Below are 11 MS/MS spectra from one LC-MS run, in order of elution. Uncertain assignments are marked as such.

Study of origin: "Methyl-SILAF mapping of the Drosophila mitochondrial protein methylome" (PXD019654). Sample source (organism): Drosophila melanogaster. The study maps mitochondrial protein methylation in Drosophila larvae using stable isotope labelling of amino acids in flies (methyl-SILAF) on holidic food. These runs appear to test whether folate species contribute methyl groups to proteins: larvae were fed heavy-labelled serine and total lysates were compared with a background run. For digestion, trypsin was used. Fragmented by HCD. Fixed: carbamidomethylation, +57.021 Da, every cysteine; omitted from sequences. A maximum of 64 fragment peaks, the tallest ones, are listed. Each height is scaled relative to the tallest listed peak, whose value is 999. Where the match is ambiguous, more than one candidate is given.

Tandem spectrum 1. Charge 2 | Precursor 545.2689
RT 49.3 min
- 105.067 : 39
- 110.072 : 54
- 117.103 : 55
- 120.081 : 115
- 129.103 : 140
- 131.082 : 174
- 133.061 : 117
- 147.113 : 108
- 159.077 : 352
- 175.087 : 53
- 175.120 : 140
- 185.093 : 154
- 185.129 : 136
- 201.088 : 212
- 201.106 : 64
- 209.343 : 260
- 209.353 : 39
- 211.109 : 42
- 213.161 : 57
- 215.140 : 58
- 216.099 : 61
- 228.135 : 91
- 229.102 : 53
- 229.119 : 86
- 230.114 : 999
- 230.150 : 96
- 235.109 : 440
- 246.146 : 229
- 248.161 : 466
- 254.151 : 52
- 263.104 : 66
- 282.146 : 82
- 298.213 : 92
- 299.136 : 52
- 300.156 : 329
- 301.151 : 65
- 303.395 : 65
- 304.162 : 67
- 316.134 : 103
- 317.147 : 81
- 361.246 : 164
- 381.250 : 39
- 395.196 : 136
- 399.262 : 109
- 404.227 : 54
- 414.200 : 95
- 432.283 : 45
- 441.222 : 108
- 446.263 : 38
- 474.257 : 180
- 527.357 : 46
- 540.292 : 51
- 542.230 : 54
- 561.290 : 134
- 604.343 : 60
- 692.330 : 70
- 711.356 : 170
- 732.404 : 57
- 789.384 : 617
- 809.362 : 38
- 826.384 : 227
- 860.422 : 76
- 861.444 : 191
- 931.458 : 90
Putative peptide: SAAAPMSPETK
Reliability: confident, 99%
Interpreted peaks:
- 230.114: b3
- 789.384: y7
- 248.161: y2
- 159.077: b2
- 474.257: y4
- 131.082: a2
- 185.093: int. SP
- 129.103: y1-H2O
- 395.196: y7^2
- 561.290: y5
- 147.113: y1
- 316.134: int. PMS
- 230.150: y2-H2O
- 931.458: y9
- 860.422: y8
- 692.330: y6
- 301.151: b4
- 201.106: int. PM-CO
- 542.230: int. PMSPE
- 229.102: int. PM

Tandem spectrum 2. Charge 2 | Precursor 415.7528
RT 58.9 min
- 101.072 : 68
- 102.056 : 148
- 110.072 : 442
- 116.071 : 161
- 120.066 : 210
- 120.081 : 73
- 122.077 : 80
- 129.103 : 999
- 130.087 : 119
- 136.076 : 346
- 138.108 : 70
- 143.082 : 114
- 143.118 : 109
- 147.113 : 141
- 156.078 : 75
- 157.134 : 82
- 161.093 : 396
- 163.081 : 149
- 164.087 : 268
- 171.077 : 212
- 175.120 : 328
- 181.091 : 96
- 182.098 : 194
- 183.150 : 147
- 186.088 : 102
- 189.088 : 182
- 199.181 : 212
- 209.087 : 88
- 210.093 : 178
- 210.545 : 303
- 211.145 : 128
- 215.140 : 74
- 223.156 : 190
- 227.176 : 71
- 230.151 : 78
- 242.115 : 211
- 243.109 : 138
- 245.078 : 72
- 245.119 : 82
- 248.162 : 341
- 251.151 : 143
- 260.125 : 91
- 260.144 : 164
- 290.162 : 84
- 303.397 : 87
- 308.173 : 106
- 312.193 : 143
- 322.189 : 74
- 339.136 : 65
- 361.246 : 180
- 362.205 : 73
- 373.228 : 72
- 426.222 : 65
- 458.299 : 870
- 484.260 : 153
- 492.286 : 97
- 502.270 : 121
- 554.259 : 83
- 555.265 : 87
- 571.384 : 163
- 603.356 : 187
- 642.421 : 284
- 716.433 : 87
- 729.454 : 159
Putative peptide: TSAIPITK
Reliability: confident, 99%
Interpreted peaks:
- 129.103: y1-H2O
- 458.299: y4
- 161.093: a2
- 248.162: y2
- 642.421: y6
- 171.077: b2-H2O
- 242.115: b3-H2O
- 189.088: b2
- 361.246: y3
- 571.384: y5
- 729.454: y7
- 312.193: int. PIT
- 147.113: y1
- 130.087: y1-NH3
- 260.125: b3
- 230.151: y2-H2O

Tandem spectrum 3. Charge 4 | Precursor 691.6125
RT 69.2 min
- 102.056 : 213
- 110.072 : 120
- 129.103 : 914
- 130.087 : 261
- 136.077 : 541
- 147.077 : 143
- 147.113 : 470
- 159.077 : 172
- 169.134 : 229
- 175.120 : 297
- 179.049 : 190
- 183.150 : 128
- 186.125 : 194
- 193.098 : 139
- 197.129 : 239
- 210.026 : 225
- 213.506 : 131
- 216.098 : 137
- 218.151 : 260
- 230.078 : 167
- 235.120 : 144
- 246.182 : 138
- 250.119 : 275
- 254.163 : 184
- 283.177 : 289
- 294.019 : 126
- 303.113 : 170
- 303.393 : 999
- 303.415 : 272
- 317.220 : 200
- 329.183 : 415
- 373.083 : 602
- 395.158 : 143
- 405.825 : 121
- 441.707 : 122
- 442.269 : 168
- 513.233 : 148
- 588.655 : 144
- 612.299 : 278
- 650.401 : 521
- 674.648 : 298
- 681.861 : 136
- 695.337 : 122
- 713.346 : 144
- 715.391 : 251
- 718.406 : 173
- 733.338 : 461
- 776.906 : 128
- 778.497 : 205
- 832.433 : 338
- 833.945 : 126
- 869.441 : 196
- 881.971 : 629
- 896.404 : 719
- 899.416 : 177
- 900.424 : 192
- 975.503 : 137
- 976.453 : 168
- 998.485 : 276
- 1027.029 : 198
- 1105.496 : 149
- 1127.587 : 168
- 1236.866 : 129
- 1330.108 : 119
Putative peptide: VPGKDDVTGEPLMQREDDKPHVVAK isolated at M+3
Reliability: fairly confident, 90%
Interpreted peaks:
- 129.103: y1-H2O
- 881.971: y15^2
- 650.401: y6
- 147.113: y1
- 283.177: int. PGK
- 612.299: b6
- 998.485: b10
- 130.087: y1-NH3
- 218.151: y2
- 197.129: b2
- 169.134: a2
- 102.056: immonium E
- 778.497: y7
- 317.220: y3
- 869.441: b9
- 513.233: int. PGKDD
- 776.906: y13^2
- 110.072: immonium H

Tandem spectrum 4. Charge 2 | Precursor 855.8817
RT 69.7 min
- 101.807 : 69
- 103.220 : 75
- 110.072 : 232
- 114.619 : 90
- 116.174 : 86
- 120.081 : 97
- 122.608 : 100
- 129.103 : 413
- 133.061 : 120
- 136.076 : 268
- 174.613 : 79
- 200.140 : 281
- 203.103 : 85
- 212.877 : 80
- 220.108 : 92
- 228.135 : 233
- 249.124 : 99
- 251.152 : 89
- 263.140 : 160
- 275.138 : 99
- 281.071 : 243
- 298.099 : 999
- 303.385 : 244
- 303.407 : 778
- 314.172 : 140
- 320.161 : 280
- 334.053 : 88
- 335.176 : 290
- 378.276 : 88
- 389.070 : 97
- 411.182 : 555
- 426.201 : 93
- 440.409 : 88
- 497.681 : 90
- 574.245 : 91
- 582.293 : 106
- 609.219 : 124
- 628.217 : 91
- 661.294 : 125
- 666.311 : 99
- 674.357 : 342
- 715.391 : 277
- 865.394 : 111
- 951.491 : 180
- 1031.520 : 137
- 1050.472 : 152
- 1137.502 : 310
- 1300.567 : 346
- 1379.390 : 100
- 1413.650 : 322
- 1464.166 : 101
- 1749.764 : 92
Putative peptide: CHLYSGQEACAVGMK
Reliability: fairly confident, 90%
Interpreted peaks:
- 298.099: b2
- 411.182: b3
- 129.103: y1-H2O
- 1300.567: y12
- 1413.650: y13
- 1137.502: y11
- 335.176: y3
- 136.076: immonium Y
- 228.135: int. AVG
- 110.072: immonium H
- 1050.472: y10
- 865.394: y8
- 574.245: b4

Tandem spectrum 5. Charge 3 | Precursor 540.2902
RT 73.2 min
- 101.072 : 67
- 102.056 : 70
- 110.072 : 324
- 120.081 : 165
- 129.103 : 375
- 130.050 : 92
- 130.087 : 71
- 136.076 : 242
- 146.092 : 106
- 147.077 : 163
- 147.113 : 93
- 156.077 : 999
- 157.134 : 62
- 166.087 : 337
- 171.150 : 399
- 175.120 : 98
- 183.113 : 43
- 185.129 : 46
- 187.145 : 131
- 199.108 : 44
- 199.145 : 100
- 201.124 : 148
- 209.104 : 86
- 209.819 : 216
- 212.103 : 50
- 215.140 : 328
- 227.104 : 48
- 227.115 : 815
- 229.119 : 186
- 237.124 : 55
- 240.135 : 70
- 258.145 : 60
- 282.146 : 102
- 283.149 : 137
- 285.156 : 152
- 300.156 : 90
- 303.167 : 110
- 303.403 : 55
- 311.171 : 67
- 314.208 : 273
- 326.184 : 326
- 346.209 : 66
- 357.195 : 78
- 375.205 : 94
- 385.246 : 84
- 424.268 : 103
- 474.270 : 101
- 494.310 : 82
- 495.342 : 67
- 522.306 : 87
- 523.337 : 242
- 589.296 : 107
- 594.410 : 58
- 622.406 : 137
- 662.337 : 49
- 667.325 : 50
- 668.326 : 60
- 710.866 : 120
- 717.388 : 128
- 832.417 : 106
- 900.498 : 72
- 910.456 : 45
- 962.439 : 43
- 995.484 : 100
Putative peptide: VVPNQNHLEELAQK
Reliability: leaning, 80%
Competing matches: anything else [doubtful, 20%]
Interpreted peaks:
- 171.150: a2
- 129.103: y1-H2O
- 110.072: immonium H
- 717.388: y6
- 710.866: y12^2
- 199.145: b2
- 147.113: y1
- 130.087: y1-NH3
- 102.056: immonium E
- 101.072: immonium Q
- 346.209: y3
- 258.145: y2-NH3
- 662.337: y11^2

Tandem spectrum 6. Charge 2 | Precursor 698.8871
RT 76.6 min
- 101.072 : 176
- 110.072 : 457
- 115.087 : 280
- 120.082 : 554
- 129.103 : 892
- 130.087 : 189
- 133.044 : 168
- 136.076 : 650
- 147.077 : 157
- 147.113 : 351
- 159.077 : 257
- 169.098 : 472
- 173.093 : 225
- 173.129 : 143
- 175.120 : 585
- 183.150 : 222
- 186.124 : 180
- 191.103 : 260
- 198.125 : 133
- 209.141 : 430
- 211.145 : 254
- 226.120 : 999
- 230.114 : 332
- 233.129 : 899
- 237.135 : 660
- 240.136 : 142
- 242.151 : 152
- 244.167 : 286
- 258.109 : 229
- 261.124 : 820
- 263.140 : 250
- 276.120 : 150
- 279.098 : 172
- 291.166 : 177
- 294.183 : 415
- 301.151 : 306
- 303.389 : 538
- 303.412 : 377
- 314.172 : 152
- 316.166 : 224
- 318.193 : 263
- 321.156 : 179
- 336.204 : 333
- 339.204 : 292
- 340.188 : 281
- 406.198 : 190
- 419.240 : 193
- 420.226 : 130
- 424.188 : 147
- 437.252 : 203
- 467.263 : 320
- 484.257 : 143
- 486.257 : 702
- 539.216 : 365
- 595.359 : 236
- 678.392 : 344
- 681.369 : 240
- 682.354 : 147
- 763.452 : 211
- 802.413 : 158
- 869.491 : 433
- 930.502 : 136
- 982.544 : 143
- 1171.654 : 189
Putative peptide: PQLQKPAPAFAGTA
Reliability: fairly confident, 85%
Competing matches: anything else [doubtful, 15%]
Interpreted peaks:
- 226.120: b2
- 120.082: immonium F
- 230.114: y3-H2O
- 467.263: b4
- 301.151: y4-H2O
- 339.204: b3
- 191.103: y2
- 595.359: b5
- 173.093: y2-H2O
- 316.166: int. PAF
- 763.452: b7
- 1171.654: y12
- 101.072: immonium Q
- 802.413: y9
- 484.257: int. PAPAF
- 240.136: int. APA
- 930.502: y10
- 198.125: a2

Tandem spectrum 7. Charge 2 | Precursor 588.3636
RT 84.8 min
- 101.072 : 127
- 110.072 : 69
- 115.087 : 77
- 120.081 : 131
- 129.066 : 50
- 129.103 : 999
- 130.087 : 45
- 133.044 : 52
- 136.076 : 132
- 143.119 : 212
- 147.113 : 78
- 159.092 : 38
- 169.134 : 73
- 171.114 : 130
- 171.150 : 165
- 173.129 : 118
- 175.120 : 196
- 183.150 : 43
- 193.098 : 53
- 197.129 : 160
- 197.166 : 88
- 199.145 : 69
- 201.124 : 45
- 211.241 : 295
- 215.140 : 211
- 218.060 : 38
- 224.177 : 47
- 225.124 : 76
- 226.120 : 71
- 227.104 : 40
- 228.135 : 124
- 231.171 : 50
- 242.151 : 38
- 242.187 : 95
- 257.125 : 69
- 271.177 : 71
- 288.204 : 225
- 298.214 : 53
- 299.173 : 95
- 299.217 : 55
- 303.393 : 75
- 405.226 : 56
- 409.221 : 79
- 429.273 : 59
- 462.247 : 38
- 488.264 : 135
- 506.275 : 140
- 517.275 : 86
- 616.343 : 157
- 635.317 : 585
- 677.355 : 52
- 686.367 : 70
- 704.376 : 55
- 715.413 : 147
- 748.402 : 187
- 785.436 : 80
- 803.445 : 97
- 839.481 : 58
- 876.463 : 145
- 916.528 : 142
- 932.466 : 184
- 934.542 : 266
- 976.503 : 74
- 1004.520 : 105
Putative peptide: KIPLGHTPTVL
Reliability: tentative, 50%
Competing matches: anything else [tentative, 50%]
Interpreted peaks:
- 934.542: y9
- 916.528: y9-H2O
- 242.187: b2
- 110.072: immonium H
- 429.273: y4
- 231.171: y2
- 224.177: b2-H2O

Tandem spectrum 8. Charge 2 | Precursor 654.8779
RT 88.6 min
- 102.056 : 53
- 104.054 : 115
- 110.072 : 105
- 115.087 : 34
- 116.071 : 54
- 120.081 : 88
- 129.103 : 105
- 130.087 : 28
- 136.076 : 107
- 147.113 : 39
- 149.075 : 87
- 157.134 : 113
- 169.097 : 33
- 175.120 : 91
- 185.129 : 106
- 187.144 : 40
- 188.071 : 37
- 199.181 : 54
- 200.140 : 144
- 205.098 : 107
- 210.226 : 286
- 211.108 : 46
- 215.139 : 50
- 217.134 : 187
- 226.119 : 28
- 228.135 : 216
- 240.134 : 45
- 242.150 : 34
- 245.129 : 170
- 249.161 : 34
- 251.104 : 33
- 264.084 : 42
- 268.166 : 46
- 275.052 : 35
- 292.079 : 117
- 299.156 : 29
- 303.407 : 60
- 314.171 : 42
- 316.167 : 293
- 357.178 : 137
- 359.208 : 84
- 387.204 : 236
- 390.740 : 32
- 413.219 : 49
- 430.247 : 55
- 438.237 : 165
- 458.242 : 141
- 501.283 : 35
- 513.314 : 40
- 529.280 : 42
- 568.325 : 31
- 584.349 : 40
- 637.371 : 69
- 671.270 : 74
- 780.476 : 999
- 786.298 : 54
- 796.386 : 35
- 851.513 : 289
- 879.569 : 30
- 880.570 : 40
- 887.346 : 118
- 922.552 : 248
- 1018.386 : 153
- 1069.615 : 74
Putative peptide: AAPFAAPVAPVAAR
Reliability: confident, 99%
Interpreted peaks:
- 780.476: y8
- 316.167: int. APF
- 851.513: y9
- 922.552: y10
- 387.204: b4
- 458.242: b5
- 175.120: y1
- 120.081: immonium F
- 359.208: a4
- 1069.615: y11
- 430.247: a5
- 268.166: int. APV
- 240.134: b3
- 529.280: b6
- 513.314: y5
- 584.349: y6
- 501.283: a6
- 115.087: a2
- 242.150: int. VAA
- 390.740: y8^2

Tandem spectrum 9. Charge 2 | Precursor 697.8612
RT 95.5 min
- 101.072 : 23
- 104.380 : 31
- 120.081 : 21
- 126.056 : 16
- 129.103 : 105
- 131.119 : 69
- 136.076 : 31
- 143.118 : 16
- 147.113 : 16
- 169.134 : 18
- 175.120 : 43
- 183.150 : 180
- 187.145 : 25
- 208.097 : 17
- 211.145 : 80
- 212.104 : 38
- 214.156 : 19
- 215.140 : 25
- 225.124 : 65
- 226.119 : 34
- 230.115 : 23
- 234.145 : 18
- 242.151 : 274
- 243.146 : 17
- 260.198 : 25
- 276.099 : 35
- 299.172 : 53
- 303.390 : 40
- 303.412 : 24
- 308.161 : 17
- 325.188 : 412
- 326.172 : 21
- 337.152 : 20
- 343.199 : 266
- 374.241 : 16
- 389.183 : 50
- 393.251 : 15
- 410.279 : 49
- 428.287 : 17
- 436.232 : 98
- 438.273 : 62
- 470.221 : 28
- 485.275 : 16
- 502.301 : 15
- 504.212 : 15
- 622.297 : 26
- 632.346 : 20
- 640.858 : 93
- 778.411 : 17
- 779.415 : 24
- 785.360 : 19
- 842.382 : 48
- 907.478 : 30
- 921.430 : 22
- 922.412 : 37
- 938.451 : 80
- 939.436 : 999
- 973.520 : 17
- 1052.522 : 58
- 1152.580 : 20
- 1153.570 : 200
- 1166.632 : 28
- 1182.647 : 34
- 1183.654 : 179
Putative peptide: IQTIPGYAN(+0.98)NFR
Reliability: fairly confident, 95%
Interpreted peaks:
- 939.436: y8
- 325.188: b3-H2O
- 242.151: b2
- 343.199: b3
- 1153.570: y10
- 183.150: int. IP-CO
- 436.232: y3
- 211.145: int. IP
- 225.124: b2-NH3
- 438.273: b4-H2O
- 1052.522: y9
- 389.183: int. PGYA
- 842.382: y7
- 175.120: y1
- 212.104: int. QT-H2O
- 922.412: y8-NH3
- 136.076: immonium Y
- 470.221: y8^2
- 622.297: y5
- 215.140: int. TI
- 187.145: int. TI-CO
- 230.115: int. QT
- 101.072: immonium Q
- 120.081: immonium F
- 326.172: b3-NH3
- 785.360: y6
- 214.156: a2
- 504.212: int. PGYAN(+0.98)

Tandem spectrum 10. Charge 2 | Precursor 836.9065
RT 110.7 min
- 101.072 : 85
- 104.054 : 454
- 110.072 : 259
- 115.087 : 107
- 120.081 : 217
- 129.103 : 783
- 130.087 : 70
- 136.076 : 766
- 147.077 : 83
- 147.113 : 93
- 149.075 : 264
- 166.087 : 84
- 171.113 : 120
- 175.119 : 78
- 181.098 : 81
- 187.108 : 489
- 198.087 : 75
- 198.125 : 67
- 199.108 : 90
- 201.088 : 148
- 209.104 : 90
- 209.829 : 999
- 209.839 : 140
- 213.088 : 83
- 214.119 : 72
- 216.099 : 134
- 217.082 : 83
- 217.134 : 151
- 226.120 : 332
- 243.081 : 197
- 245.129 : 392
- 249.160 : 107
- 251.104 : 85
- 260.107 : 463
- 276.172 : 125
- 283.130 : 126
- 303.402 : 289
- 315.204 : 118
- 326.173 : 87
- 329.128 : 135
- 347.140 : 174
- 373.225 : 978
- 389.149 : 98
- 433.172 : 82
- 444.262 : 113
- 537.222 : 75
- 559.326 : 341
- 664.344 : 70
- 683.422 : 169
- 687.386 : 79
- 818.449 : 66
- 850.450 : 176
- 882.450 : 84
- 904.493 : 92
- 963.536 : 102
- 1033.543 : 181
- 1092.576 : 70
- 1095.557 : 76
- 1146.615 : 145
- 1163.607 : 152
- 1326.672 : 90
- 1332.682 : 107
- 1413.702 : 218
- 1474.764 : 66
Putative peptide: MQSYAELYGAPFKPA
Reliability: confident, 99%
Interpreted peaks:
- 373.225: int. PFK
- 136.076: immonium Y
- 187.108: y2
- 260.107: b2
- 104.054: immonium M
- 559.326: y5
- 226.120: int. GAP
- 1413.702: y13
- 120.081: immonium F
- 243.081: b2-NH3
- 850.450: y8
- 347.140: b3
- 1163.607: y11
- 329.128: b3-H2O
- 315.204: y3
- 444.262: y4-H2O
- 963.536: y9
- 1326.672: y12
- 101.072: immonium Q
- 687.386: y7
- 1092.576: y10

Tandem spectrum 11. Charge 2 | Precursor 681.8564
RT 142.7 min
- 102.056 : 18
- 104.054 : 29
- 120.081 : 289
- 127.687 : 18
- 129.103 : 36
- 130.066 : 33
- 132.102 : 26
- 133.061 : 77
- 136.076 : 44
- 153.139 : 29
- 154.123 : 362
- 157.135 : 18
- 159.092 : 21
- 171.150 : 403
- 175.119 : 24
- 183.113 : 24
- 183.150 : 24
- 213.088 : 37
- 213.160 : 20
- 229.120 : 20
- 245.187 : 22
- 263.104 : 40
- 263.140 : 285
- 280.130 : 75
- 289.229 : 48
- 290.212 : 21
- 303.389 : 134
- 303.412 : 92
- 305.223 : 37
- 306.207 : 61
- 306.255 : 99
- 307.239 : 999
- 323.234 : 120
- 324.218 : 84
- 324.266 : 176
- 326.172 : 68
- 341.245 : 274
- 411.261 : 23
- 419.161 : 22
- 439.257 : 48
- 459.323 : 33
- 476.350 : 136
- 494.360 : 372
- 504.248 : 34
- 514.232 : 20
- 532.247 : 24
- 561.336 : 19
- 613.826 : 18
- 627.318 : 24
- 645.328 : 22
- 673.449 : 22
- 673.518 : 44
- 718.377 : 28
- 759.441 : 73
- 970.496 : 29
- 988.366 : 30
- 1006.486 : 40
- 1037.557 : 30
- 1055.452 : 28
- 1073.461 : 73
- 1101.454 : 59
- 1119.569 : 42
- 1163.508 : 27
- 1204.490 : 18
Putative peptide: MTEGILPDILFN
Reliability: fairly confident, 85%
Competing matches: anything else [doubtful, 15%]
Interpreted peaks:
- 120.081: immonium F
- 133.061: y1
- 280.130: y2
- 263.104: y2-NH3
- 504.248: a5
- 970.496: b9
- 104.054: immonium M
- 718.377: y6
- 627.318: b6-H2O
- 532.247: b5
- 645.328: b6
- 419.161: b4
- 514.232: b5-H2O
- 102.056: immonium E